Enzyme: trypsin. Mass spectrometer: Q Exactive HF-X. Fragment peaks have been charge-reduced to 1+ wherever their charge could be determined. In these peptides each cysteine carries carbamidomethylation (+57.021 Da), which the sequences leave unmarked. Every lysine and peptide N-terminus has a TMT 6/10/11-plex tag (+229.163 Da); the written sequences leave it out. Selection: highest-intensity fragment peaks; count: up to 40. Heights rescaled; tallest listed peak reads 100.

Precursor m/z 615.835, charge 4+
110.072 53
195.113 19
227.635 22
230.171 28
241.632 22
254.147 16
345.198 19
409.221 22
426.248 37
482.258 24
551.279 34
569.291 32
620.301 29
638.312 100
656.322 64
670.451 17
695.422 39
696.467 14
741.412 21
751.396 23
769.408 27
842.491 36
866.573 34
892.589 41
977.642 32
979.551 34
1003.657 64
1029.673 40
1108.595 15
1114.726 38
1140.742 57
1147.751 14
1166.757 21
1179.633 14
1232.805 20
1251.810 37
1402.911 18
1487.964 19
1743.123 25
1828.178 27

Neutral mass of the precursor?
Neutral mass = 4 × (m/z − 1.00728) = 2459.311 Da.

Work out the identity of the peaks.
426.248 y(4)
695.422 y(7)
842.491 y(8)
979.551 y(9)
1108.595 y(10)
1179.633 y(11)
345.198 b(1)
482.258 b(2)
241.632 b(2)++
569.291 b(3)
656.322 b(4)
769.408 b(5)
409.221 y(4)-NH3
551.279 b(3)-H2O
638.312 b(4)-H2O
751.396 b(5)-H2O
741.412 a(5)
110.072 immonium H
230.171 cleaved tag

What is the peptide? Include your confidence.
  DHSSLLQGTLAEHFGVLPGPR (0.99)

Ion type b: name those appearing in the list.
b1, b2, b3, b4 and b5.

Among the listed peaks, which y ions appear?
y4, y7, y8, y9, y10 and y11.

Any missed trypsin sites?
It has none.

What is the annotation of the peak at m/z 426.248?
The ion y(4) gives the peak at m/z 426.248; it corresponds to the last 4 residues (PGPR), charge 1+.